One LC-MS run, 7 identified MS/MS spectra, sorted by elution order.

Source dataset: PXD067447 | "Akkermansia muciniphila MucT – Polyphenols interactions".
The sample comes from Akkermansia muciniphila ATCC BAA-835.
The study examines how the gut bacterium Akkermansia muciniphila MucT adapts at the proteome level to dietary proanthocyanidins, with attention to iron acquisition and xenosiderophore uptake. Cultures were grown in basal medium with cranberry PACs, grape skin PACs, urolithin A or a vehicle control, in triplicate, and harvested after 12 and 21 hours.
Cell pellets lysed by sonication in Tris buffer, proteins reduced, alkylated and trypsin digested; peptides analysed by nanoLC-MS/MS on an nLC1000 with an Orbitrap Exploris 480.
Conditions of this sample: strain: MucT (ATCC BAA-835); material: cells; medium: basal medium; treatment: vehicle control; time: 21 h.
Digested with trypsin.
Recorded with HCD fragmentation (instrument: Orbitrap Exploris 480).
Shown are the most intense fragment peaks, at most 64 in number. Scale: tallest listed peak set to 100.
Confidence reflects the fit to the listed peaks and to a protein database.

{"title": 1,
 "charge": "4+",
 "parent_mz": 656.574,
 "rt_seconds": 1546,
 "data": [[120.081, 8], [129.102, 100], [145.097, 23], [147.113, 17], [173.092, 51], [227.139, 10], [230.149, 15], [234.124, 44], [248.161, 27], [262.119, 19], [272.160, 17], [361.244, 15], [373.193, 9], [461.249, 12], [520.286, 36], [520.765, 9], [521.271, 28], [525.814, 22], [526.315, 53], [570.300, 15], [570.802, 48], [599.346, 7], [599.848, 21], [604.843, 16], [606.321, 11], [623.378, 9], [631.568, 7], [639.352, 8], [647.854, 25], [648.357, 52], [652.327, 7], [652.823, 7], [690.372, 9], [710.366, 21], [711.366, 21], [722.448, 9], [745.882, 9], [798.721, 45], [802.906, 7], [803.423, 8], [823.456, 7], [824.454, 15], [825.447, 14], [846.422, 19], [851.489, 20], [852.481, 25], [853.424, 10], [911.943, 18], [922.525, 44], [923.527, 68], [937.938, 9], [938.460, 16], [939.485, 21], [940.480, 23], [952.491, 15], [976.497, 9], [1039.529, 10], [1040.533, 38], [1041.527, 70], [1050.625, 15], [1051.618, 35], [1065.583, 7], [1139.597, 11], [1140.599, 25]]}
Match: TKADQEKMSNALGRLSEEDPTFR [high, 90%]
Matched intensity: 13%; Bond coverage: 7 of 22; From protein: Elongation factor G (fusA, B2UMU2); Taxon: Akkermansia muciniphila; Order not fixed by the main ion series: T1-K2, A3-K7, L12-D19, P20-R23
Peak annotations:
120.081 Imm-F
230.149 b2+
520.286 y4+
652.327 precursor-NH3++++
710.366 y12++
745.882 y13++
798.721 y21+++
802.906 y14++
846.422 y15++
911.943 y16++
Probable co-eluting peptide: NFKAEVYVLTK, charge 2, m/z 656.37; its peaks: y1+ 147.113, y2+ 248.161, b2+ 262.119, y3+ 361.244, b4+ 461.249, y5+ 623.378, y6+ 722.448, y7+ 851.489, y8+ 922.525, y9+ 1050.625

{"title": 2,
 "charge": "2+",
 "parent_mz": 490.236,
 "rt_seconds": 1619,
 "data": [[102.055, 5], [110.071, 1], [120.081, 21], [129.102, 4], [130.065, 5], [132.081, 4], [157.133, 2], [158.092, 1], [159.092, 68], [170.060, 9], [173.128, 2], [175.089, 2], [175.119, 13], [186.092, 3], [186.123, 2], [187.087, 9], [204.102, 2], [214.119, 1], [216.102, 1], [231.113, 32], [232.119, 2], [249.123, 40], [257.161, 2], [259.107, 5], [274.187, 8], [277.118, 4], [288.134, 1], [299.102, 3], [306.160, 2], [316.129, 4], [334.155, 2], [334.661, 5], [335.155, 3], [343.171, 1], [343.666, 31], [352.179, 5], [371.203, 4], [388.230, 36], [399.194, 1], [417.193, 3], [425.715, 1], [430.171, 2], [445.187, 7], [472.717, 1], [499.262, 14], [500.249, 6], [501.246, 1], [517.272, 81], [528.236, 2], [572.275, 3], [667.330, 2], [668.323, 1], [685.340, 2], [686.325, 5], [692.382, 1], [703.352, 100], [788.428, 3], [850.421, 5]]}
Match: EFWENVR [very high, 99%]
Matched intensity: 82%; Bond coverage: 6 of 6; From protein: succinate dehydrogenase (Amuc_0985, B2UQS9); Taxon: Akkermansia muciniphila; Order not fixed by the main ion series: none
Peak annotations:
102.055 a1+
120.081 Imm-F
158.092 y1-NH3+
159.092 Imm-W
175.119 y1+
186.123 internal-NV-CO
214.119 internal-NV
249.123 a2+
257.161 y2-NH3+
259.107 b2-H2O+
274.187 y2+
277.118 b2+
288.134 internal-WE-CO
306.160 internal-FW-CO
316.129 internal-WE
334.155 internal-FW
343.171 y5-H2O++
343.666 y5-NH3++
352.179 y5++
371.203 y3-NH3+
388.230 y3+
425.715 y6++
430.171 internal-WEN
445.187 b3-H2O+
499.262 y4-H2O+
500.249 y4-NH3+
517.272 y4+
685.340 y5-H2O+
686.325 y5-NH3+
703.352 y5+
850.421 y6+

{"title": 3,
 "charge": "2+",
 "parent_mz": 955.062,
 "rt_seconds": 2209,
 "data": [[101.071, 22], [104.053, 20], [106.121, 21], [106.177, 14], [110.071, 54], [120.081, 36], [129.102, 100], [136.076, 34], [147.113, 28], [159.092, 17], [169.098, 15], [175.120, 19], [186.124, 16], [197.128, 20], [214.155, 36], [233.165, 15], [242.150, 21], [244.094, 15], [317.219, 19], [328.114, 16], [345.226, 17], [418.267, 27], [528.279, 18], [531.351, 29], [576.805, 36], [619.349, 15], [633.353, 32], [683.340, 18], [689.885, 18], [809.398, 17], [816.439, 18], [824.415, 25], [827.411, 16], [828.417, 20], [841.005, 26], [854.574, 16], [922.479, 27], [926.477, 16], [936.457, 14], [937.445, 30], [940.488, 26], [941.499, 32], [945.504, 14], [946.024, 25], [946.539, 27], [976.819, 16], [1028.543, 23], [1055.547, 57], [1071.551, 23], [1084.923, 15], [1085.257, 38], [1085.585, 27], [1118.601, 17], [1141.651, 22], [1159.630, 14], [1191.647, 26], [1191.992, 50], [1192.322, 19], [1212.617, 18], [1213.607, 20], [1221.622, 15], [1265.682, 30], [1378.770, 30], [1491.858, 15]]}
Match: IDRENSIINPIILTGIK [very high, 99%]
Matched intensity: 36%; Bond coverage: 10 of 16; From protein: Uncharacterized protein (Amuc_0900, B2UQJ8); Taxon: Akkermansia muciniphila; Order not fixed by the main ion series: I1-D2, R3-I7, G15-I16
Peak annotations:
129.102 y1-H2O+
147.113 y1+
317.219 y3+
418.267 y4+
528.279 b9++
531.351 y5+
576.805 b10++
633.353 b11++
689.885 b12++
828.417 b7+
841.005 y15++
854.574 y8+
941.499 b8+
946.539 precursor-NH3++
1055.547 b9+
1265.682 b11+
1378.770 b12+
1491.858 b13+

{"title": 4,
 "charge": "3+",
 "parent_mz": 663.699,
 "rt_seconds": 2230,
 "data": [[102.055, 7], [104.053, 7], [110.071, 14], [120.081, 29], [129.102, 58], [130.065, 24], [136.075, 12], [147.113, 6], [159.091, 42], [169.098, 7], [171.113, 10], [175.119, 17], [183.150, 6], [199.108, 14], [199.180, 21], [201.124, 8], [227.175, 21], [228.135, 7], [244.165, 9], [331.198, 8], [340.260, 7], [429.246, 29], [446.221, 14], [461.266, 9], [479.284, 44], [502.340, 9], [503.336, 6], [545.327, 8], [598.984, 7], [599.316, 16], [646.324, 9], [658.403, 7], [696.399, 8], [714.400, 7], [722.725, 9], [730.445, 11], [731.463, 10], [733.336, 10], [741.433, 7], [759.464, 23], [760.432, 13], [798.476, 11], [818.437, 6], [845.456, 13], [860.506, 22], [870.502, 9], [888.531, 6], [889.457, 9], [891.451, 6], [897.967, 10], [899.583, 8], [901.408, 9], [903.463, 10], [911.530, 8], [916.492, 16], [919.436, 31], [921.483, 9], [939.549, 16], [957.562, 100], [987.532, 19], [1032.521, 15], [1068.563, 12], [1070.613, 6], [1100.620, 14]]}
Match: MKEGVTSWLPTTLTLSPK [very high, 99%]
Matched intensity: 43%; Bond coverage: 9 of 17; From protein: N-acetylglucosamine-6-phosphate deacetylase (Amuc_0948, B2UQP5); Taxon: Akkermansia muciniphila; Order not fixed by the main ion series: M1-T6, S7-W8, T12-L13, T14-L15
Peak annotations:
102.055 Imm-E
104.053 Imm-M
129.102 y1-H2O+
147.113 y1+
159.091 Imm-W
244.165 y2+
331.198 y3+
479.284 y9++
545.327 y5+
646.324 b6+
714.400 y13-NH3++
759.464 y7+
860.506 y8+
919.436 b8+
939.549 y9-H2O+
957.562 y9+
1032.521 b9+

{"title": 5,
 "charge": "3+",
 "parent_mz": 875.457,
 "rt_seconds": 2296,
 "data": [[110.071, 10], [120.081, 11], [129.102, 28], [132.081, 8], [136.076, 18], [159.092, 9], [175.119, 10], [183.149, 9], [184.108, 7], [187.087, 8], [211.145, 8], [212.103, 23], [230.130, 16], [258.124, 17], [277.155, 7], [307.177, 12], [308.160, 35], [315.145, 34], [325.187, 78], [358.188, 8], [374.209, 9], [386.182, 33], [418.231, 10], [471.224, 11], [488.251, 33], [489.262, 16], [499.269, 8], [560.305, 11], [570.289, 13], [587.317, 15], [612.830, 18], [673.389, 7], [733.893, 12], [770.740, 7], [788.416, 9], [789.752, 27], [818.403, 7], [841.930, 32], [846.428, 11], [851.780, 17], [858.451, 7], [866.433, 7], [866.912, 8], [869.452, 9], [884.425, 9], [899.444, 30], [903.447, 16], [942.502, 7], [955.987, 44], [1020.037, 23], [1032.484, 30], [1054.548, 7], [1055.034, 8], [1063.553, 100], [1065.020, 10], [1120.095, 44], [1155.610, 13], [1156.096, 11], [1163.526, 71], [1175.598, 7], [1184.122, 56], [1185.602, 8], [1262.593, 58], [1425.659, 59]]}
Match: AWGAISKIDSELEARLPYAYNTR [very high, 99%]
Matched intensity: 50%; Bond coverage: 13 of 22; From protein: ATP:guanido phosphotransferase (Amuc_0058, B2ULB5); Taxon: Akkermansia muciniphila; Order not fixed by the main ion series: S10-E11, L12-E13, A14-L16, P17-T22
Peak annotations:
136.076 Imm-Y
159.092 Imm-W
175.119 y1+
183.149 internal-LP-CO
211.145 internal-LP
230.130 a2+
258.124 b2+
315.145 b3+
358.188 a4+
374.209 internal-LPY
386.182 b4+
499.269 b5+
612.830 y10++
733.893 y12++
770.740 y20+++
789.752 y21+++
841.930 y14++
851.780 y22+++
869.452 precursor-H2O+++
884.425 y7+
899.444 y15++
942.502 b9+
955.987 y16++
1020.037 y17++
1054.548 y18-H2O++
1055.034 y18-NH3++
1063.553 y18++
1120.095 y19++
1155.610 y20++
1175.598 y21-NH3++
1184.122 y21++

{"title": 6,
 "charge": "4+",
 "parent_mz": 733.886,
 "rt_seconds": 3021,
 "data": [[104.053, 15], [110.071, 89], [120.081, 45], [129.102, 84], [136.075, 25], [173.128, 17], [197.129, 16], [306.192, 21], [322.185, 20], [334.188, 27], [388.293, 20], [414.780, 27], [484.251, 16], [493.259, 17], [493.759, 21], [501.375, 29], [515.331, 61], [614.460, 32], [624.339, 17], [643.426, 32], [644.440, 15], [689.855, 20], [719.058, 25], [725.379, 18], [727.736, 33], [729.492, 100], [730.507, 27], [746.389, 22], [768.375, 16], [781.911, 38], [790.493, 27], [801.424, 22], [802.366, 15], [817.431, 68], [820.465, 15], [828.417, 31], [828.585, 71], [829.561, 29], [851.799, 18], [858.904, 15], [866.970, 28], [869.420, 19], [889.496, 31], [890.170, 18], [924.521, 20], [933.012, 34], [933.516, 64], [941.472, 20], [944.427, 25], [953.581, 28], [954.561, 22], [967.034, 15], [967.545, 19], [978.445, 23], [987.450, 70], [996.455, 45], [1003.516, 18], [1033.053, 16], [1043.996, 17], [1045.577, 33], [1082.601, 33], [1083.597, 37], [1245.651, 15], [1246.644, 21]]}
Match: IAHM(+15.99)GELTMNDMRSITSSIVDILKLK [high, 90%]
Matched intensity: 34%; Bond coverage: 12 of 25; From protein: Alanine--glyoxylate transaminase (Amuc_0703, B2UQ05); Taxon: Akkermansia muciniphila; Order not fixed by the main ion series: I1-H3, M4-L7, N10-S14, T16-S18, K24-K26
Peak annotations:
104.053 Imm-M
110.071 Imm-H
129.102 y1-H2O+
322.185 b3+
388.293 y3+
414.780 y7++
501.375 y4+
614.460 y5+
729.492 y6+
768.375 b7+
802.366 b14++
858.904 b15++
869.420 b8+
944.427 b17-NH3++
967.034 y17++
987.450 b18-H2O++
996.455 b18++
1043.996 b19-H2O++

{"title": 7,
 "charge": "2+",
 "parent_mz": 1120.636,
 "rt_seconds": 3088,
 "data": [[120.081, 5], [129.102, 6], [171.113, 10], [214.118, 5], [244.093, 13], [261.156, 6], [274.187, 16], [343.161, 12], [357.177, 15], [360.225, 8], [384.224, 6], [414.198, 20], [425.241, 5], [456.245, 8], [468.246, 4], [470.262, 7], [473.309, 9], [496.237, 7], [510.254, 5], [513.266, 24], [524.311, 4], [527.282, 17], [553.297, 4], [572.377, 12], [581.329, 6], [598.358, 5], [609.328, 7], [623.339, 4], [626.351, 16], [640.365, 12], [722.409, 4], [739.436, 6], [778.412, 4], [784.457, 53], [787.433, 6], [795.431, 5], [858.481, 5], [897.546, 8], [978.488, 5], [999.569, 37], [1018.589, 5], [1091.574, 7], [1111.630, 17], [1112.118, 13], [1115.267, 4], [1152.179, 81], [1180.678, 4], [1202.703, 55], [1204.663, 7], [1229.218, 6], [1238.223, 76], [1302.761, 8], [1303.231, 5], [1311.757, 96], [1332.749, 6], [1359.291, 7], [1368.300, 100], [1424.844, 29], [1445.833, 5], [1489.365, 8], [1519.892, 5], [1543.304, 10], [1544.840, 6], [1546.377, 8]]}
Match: EIPLDQVLKILAEGKSDLMK [high, 90%]
Matched intensity: 12%; Bond coverage: 8 of 19; From protein: DNA topoisomerase (Amuc_0898, B2UQJ6); Taxon: Akkermansia muciniphila; Order not fixed by the main ion series: E1-I2, P3-V7, A12-E13, K15-K20
Peak annotations:
129.102 y1-H2O+
778.412 y7+
795.431 b7+
978.488 y9+
999.569 y18++
1018.589 b9-H2O+
1091.574 y10+
1111.630 precursor-H2O++
1112.118 precursor-NH3++
1204.663 y11+
1332.749 y12+
1445.833 y13+
1519.892 b14+
Probable co-eluting peptide: VAVNEILFATPAVAAIIREGATQKIPDVIVGGK, charge 3, m/z 1120.98; its peaks: b2+ 171.113, y3+ 261.156, y4+ 360.225, b4+ 384.224, y5+ 473.309, b5+ 513.266, y6+ 572.377, b6+ 626.351, b7+ 739.436, y8+ 784.457, y9+ 897.546